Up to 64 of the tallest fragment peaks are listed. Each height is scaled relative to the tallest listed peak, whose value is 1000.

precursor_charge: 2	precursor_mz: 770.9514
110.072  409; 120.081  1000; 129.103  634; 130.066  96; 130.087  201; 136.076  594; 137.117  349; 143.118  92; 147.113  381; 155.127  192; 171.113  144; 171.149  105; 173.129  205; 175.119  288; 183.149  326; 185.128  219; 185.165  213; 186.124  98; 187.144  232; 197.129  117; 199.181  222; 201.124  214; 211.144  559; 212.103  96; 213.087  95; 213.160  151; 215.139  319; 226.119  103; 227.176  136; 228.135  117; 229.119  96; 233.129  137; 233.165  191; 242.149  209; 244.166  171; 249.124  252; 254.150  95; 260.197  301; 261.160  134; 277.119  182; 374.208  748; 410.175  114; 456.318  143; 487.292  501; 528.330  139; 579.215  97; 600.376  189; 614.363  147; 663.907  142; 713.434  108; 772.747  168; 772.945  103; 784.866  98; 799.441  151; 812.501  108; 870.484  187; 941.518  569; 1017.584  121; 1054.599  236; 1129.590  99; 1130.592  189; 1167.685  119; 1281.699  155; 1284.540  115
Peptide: [Delta:H(2)C(2)]-ALYLIAANGRPDIK - 0.85
Monoisotopic mass: 1539.8773 Da | Matched intensity: 41% | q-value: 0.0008 | From protein: non-specific serine/threonine protein kinase (Pak3, A0A0B4KGS4) | Protein's organism: Drosophila melanogaster | Precursor neutral mass: 1539.888 Da
Ion assignments:
110.072  409 <unassigned>; 120.081  1000 <unassigned>; 129.103  634 <y1-H2O+>; 130.066  96 <unassigned>; 130.087  201 <y1-NH3+>; 136.076  594 <immonium Y>; 137.117  349 <unassigned>; 143.118  92 <unassigned>; 147.113  381 <y1+>; 155.127  192 <unassigned>; 171.113  144 <unassigned>; 171.149  105 <unassigned>; 173.129  205 <unassigned>; 175.119  288 <unassigned>; 183.149  326 <a2+>; 185.128  219 <unassigned>; 185.165  213 <unassigned>; 186.124  98 <unassigned>; 187.144  232 <unassigned>; 197.129  117 <unassigned>; 199.181  222 <unassigned>; 201.124  214 <unassigned>; 211.144  559 <b2+>; 212.103  96 <unassigned>; 213.087  95 <unassigned>; 213.160  151 <unassigned>; 215.139  319 <unassigned>; 226.119  103 <unassigned>; 227.176  136 <unassigned>; 228.135  117 <unassigned>; 229.119  96 <unassigned>; 233.129  137 <unassigned>; 233.165  191 <unassigned>; 242.149  209 <unassigned>; 244.166  171 <unassigned>; 249.124  252 <unassigned>; 254.150  95 <unassigned>; 260.197  301 <y2+>; 261.160  134 <unassigned>; 277.119  182 <unassigned>; 374.208  748 <b3+>; 410.175  114 <unassigned>; 456.318  143 <unassigned>; 487.292  501 <b4+>; 528.330  139 <unassigned>; 579.215  97 <unassigned>; 600.376  189 <b5+>; 614.363  147 <unassigned>; 663.907  142 <unassigned>; 713.434  108 <unassigned>; 772.747  168 <unassigned>; 772.945  103 <unassigned>; 784.866  98 <unassigned>; 799.441  151 <y7+>; 812.501  108 <unassigned>; 870.484  187 <y8+>; 941.518  569 <y9+>; 1017.584  121 <unassigned>; 1054.599  236 <y10+>; 1129.590  99 <unassigned>; 1130.592  189 <unassigned>; 1167.685  119 <y11+>; 1281.699  155 <b12+>; 1284.540  115 <unassigned>

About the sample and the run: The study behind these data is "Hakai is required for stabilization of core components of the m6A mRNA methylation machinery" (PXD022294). Sample source (organism): Drosophila melanogaster. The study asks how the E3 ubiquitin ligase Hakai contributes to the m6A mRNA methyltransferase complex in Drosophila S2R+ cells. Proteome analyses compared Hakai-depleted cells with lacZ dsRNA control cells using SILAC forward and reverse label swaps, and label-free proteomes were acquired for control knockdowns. Sample details: strain: S2R+; material: cells; silac mix: Hakai knockdown (heavy) vs lacZ control knockdown (light), forward. The enzyme used for digestion was trypsin. Which instrument and fragmentation? Q Exactive Plus and HCD.